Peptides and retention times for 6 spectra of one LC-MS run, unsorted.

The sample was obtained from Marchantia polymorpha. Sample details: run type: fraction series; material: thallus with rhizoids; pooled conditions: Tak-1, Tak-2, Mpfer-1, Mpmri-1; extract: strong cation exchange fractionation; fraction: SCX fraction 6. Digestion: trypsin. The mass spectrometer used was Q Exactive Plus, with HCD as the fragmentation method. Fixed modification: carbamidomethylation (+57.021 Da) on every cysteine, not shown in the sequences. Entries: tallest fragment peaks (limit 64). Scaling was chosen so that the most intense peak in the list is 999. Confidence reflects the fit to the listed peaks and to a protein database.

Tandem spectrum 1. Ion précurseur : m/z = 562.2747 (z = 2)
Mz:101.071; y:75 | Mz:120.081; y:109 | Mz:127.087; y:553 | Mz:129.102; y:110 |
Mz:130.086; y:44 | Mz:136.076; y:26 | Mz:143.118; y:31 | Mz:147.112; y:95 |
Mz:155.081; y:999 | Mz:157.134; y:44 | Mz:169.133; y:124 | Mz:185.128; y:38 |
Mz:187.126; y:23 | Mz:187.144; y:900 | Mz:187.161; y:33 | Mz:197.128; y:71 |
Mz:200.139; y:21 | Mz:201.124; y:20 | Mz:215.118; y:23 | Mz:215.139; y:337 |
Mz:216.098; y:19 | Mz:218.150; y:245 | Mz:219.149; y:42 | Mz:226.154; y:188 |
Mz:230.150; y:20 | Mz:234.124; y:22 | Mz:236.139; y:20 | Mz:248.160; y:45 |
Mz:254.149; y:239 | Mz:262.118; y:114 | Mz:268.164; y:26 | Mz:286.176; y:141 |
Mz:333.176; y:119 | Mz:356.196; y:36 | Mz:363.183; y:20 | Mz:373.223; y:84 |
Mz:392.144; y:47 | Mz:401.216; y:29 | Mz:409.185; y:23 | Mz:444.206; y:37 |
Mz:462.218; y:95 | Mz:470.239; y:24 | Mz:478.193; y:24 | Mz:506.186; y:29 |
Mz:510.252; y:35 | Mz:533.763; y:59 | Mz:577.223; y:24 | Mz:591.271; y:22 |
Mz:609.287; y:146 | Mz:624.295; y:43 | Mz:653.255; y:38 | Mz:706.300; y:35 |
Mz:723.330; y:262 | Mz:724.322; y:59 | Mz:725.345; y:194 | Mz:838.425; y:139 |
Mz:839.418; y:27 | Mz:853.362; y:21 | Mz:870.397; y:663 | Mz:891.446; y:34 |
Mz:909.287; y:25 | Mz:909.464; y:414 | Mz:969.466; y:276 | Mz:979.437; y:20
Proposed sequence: GPVFNFEDAK
Estimated confidence: 99%
What each peak is:
120.081 → imm F
127.087 → a2
129.102 → y1-H2O
130.086 → y1-NH3
147.112 → y1
155.081 → b2
169.133 → internal PV-CO
197.128 → internal PV
200.139 → y2-H2O
201.124 → y2-NH3
218.150 → y2
226.154 → a3
234.124 → internal FN-CO
236.139 → b3-H2O
254.149 → b3
262.118 → internal FN
333.176 → y3
373.223 → a4
392.144 → internal FED
401.216 → b4
409.185 → internal FNF
444.206 → y4-H2O
462.218 → y4
506.186 → internal NFED
533.763 → y9++
591.271 → y5-H2O
609.287 → y5
706.300 → y6-NH3
723.330 → y6
853.362 → y7-NH3
870.397 → y7
969.466 → y8
Probable co-eluting peptide: TLALTNFDTK (2+), giving b2 215.139, y2 248.160, b3 286.176, y4 510.252, y5 624.295, y6 725.345, y7 838.425, y8 909.464
Recorded at 67.7 min

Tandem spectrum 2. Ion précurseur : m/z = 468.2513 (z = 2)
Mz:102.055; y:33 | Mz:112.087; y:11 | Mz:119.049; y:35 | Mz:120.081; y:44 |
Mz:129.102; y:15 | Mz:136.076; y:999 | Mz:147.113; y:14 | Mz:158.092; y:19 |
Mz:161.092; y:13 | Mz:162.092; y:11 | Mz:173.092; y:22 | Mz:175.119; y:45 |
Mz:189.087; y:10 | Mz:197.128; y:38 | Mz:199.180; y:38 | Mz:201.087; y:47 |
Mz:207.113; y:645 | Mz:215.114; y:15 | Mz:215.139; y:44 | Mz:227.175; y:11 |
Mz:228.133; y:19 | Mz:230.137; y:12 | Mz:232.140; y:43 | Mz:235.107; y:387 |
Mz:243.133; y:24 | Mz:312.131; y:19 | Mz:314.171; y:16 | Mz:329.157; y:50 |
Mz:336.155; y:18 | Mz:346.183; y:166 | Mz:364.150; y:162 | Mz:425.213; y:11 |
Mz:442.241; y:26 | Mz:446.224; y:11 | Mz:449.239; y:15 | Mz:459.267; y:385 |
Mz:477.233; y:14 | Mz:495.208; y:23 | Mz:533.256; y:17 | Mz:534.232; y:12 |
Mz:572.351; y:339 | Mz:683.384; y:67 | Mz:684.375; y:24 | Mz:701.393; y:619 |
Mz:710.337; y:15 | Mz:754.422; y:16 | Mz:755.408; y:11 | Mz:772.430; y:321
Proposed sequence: YAEIINGR
Estimated confidence: 99%
What each peak is:
102.055 → imm E
112.087 → imm R-NH3
136.076 → imm Y
158.092 → y1-NH3
173.092 → internal AE-CO
175.119 → y1
199.180 → internal II-CO
201.087 → internal AE
207.113 → a2
215.114 → y2-NH3
215.139 → internal EI-CO
227.175 → internal II
228.133 → internal IN
230.137 → y4++
232.140 → y2
235.107 → b2
243.133 → internal EI
314.171 → internal AEI
329.157 → y3-NH3
336.155 → a3
346.183 → y3
364.150 → b3
442.241 → y4-NH3
449.239 → a4
459.267 → y4
477.233 → b4
572.351 → y5
683.384 → y6-H2O
701.393 → y6
754.422 → y7-H2O
755.408 → y7-NH3
772.430 → y7
Recorded at 38.4 min

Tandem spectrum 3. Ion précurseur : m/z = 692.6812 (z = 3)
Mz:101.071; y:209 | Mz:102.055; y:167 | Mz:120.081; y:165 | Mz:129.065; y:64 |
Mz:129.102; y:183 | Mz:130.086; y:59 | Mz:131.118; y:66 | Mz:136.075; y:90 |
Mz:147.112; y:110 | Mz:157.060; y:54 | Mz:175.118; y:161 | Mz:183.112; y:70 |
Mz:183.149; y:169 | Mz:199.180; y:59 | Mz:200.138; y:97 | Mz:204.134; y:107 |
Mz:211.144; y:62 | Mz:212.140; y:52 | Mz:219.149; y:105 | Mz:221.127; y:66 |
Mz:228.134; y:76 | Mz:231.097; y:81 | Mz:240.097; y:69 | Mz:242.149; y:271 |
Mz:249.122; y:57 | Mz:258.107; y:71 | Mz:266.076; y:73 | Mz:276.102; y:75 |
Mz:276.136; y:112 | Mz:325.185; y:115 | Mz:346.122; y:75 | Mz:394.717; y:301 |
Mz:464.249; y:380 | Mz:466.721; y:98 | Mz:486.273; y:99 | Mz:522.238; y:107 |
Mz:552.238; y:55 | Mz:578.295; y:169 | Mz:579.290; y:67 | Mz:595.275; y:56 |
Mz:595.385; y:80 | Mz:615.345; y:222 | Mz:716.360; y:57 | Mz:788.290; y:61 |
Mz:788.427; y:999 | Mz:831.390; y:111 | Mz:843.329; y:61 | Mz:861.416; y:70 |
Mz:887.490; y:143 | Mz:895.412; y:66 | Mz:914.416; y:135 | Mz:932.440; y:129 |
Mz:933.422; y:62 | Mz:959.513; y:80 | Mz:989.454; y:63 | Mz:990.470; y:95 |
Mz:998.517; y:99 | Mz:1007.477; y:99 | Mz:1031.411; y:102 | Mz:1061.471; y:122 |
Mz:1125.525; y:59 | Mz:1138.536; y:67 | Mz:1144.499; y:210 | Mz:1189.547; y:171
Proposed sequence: KM(ox)PITEDTEQVPINPYGK
Estimated confidence: 99%
What each peak is:
101.071 → imm Q
102.055 → imm E
129.102 → y1-H2O
130.086 → y1-NH3
136.075 → imm Y
147.112 → y1
183.149 → internal PI-CO
200.138 → internal QV-CO
204.134 → y2
211.144 → internal PI
212.140 → b2-CH4SO
228.134 → internal QV
231.097 → internal TE
240.097 → internal EQ-H2O
258.107 → internal EQ
276.136 → b2
325.185 → internal QVP
346.122 → internal TED
394.717 → y7++
464.249 → y4
466.721 → b8++
486.273 → b4
522.238 → b9-H2O++
578.295 → y5
595.275 → b10++
716.360 → b6
788.427 → y7
831.390 → b7
887.490 → y8
914.416 → b8-H2O
932.440 → b8
998.517 → y9-NH3
1061.471 → b9
1189.547 → b10
Recorded at 61.9 min

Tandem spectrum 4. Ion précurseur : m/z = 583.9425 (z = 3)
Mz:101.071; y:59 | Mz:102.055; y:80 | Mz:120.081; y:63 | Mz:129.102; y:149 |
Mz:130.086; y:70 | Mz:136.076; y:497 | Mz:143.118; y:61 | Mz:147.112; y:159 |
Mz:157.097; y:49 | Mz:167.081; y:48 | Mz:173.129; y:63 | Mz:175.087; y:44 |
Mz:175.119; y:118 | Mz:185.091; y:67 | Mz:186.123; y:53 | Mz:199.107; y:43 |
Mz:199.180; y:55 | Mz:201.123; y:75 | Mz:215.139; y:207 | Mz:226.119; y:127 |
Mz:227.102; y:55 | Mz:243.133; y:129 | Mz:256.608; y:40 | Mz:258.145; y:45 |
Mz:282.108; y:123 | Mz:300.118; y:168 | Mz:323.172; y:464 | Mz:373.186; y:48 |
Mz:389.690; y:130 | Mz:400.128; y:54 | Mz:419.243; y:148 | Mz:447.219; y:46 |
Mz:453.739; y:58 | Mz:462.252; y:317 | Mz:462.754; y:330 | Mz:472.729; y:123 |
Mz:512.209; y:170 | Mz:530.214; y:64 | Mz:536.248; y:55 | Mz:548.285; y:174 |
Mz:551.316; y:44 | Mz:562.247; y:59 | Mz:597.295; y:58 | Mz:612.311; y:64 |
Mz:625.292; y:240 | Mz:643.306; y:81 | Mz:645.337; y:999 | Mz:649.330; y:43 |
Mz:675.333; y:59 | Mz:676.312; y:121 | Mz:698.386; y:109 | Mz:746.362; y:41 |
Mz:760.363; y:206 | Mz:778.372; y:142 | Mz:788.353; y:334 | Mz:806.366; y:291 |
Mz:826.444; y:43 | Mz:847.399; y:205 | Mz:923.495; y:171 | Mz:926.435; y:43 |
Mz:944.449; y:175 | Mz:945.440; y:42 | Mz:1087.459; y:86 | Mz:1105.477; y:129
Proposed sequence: EEDRLYPSDPEMLR
Estimated confidence: 99%
What each peak is:
102.055 → a1
136.076 → imm Y
157.097 → internal PS-CO
167.081 → internal PS-H2O
175.119 → y1
185.091 → internal PS
199.107 → internal PE-CO
227.102 → internal PE
256.608 → b4-H2O++
282.108 → internal PSD-H2O
300.118 → internal PSD
323.172 → y5++
419.243 → y3
472.729 → y8++
512.209 → b4-H2O
548.285 → y4
625.292 → b5-H2O
643.306 → b5
645.337 → y5
746.362 → y12++
760.363 → y6
778.372 → a6
788.353 → b13++
806.366 → b6
847.399 → y7
926.435 → y8-H2O
944.449 → y8
1087.459 → b9-H2O
1105.477 → b9
Recorded at 66.2 min

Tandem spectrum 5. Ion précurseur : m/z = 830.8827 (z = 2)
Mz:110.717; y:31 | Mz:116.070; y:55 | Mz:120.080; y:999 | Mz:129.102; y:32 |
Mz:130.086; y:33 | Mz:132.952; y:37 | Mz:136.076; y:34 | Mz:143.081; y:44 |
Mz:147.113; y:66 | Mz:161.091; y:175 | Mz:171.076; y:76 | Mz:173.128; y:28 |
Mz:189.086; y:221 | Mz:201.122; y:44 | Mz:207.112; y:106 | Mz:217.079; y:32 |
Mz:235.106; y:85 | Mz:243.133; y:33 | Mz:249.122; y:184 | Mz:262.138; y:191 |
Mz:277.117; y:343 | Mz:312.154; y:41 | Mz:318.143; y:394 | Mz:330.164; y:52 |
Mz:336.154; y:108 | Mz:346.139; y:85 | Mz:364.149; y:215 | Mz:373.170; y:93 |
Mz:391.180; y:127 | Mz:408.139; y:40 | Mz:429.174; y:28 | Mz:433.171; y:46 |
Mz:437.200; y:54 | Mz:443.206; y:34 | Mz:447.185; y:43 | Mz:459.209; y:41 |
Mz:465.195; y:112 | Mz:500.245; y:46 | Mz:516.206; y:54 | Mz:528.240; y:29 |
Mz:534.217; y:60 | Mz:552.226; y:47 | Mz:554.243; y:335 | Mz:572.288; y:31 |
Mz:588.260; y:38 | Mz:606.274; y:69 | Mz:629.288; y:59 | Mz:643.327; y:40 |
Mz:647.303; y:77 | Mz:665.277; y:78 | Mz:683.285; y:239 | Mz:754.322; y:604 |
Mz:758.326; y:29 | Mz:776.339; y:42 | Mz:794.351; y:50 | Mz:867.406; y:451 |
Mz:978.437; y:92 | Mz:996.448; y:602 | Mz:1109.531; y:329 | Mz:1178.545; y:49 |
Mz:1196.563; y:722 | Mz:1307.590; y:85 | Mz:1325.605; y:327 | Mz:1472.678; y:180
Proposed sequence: TSFESLEIAEYEDK
Estimated confidence: 99%
What each peak is:
120.080 → imm F
129.102 → y1-H2O
130.086 → y1-NH3
136.076 → imm Y
147.113 → y1
161.091 → a2
171.076 → b2-H2O
173.128 → internal SL-CO
189.086 → b2
201.122 → internal SL
207.112 → internal SF-CO
217.079 → internal ES
235.106 → internal SF
243.133 → internal LE
249.122 → internal FE-CO
262.138 → y2
277.117 → internal FE
312.154 → internal ESL-H2O
318.143 → b3-H2O
330.164 → internal ESL
336.154 → b3
346.139 → internal SFE-H2O
364.149 → internal SFE
373.170 → y3-H2O
391.180 → y3
408.139 → internal YED
437.200 → a4
447.185 → b4-H2O
459.209 → internal ESLE
465.195 → b4
534.217 → b5-H2O
552.226 → b5
554.243 → y4
647.303 → b6-H2O
665.277 → y5-H2O
683.285 → y5
754.322 → y6
776.339 → b7-H2O
794.351 → b7
867.406 → y7
978.437 → y8-H2O
996.448 → y8
1109.531 → y9
1178.545 → y10-H2O
1196.563 → y10
1307.590 → y11-H2O
1325.605 → y11
1472.678 → y12
Recorded at 79.0 min

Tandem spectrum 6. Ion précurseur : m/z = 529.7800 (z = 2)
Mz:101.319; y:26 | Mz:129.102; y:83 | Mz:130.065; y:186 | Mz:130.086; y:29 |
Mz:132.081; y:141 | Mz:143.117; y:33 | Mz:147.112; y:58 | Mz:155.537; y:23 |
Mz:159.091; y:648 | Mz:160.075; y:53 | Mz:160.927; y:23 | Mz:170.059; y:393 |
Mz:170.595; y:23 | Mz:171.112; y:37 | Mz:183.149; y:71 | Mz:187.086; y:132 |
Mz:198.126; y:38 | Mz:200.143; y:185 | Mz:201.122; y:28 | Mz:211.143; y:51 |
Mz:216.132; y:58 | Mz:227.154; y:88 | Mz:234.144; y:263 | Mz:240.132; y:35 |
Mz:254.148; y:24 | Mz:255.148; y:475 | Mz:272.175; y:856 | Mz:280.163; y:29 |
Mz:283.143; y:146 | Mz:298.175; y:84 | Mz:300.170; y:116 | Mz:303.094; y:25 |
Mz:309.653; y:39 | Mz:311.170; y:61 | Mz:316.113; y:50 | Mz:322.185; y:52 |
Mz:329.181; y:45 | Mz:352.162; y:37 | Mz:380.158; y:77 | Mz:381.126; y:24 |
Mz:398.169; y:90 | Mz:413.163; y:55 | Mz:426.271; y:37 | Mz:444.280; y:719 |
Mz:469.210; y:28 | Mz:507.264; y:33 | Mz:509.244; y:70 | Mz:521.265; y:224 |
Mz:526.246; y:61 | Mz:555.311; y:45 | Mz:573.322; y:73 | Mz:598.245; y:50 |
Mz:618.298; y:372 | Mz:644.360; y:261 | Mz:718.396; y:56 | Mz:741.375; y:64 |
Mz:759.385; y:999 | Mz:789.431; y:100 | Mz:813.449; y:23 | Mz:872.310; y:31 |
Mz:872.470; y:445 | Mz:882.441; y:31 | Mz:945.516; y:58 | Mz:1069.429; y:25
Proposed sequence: WLDAEPISK
Estimated confidence: 99%
What each peak is:
129.102 → y1-H2O
130.086 → y1-NH3
147.112 → y1
159.091 → imm W
183.149 → internal PI-CO
201.122 → internal IS
211.143 → internal PI
216.132 → y2-H2O
234.144 → y2
272.175 → a2
280.163 → internal PIS-H2O
298.175 → internal PIS
300.170 → b2
316.113 → internal DAE
413.163 → internal DAEP
426.271 → y4-H2O
444.280 → y4
521.265 → parent-NH3++
555.311 → y5-H2O
573.322 → y5
644.360 → y6
741.375 → y7-H2O
759.385 → y7
872.470 → y8
Recorded at 60.7 min